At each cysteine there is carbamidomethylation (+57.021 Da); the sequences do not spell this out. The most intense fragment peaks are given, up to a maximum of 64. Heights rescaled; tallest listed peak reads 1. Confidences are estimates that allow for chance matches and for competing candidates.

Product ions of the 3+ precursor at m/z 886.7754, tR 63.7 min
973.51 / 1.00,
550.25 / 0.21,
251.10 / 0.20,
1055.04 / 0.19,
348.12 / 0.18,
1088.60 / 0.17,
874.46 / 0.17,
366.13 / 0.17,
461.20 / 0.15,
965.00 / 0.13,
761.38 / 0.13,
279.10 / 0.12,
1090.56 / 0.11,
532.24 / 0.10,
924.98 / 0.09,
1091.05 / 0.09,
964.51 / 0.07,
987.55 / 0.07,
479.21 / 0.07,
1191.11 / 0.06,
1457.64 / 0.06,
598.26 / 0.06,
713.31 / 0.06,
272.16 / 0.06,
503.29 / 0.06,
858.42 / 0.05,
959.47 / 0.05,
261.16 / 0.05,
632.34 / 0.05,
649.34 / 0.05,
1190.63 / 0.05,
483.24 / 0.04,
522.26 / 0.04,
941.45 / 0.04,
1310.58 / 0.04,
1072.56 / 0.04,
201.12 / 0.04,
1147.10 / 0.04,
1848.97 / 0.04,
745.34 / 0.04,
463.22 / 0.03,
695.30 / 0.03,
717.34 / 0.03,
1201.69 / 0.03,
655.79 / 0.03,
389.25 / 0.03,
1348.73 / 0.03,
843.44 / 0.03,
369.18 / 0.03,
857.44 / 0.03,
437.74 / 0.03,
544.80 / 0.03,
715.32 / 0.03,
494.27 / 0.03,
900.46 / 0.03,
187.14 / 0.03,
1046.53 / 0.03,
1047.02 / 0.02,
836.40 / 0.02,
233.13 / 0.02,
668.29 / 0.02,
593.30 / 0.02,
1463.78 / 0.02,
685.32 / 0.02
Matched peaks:
973.51 → y_16^2
550.25 → b_5
251.10 → a_2
1055.04 → y_17^2
348.12 → b_3-H2O
1088.60 → y_9
874.46 → y_7
366.13 → b_3
461.20 → b_4-H2O
965.00 → y_16-NH3^2
761.38 → y_6
279.10 → b_2
1090.56 → y_18^2
532.24 → b_5-H2O
924.98 → y_15^2
964.51 → y_16-H2O^2
987.55 → y_8
479.21 → b_4
1457.64 → b_12
598.26 → internal PPCKD
713.31 → b_6
272.16 → internal SLA
503.29 → y_4
261.16 → y_2
632.34 → y_5
1190.63 → y_20^2
483.24 → internal PPCK
522.26 → a_5
1310.58 → b_11
201.12 → internal SL
1147.10 → y_19^2
1848.97 → y_15
745.34 → internal PPCKDF
695.30 → b_6-H2O
1201.69 → y_10
655.79 → b_11^2
389.25 → y_3
857.44 → y_7-NH3
437.74 → y_7^2
544.80 → y_9^2
494.27 → y_8^2
1046.53 → y_17-NH3^2
836.40 → b_14^2
1463.78 → y_12
685.32 → a_6
Leading candidate: DYSLAYPPCKDFITILEENKNK (high)
PTMs: only the fixed ones | Monoisotopic mass: 2657.3047 Da | Precursor error: -0.1 ppm | Explained intensity: 86% | Bonds covered: 17 of 21 | From protein: Uncharacterized protein (PSYICH_LOCUS2493, A0A9P0CHA6) | Position in protein: 154-175 | Taxon: Psylliodes chrysocephalus

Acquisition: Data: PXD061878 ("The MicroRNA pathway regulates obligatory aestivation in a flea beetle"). The sample was prepared from Psylliodes chrysocephalus. The proteins had been digested by trypsin. Acquisition details: instrument Q Exactive, fragmentation HCD.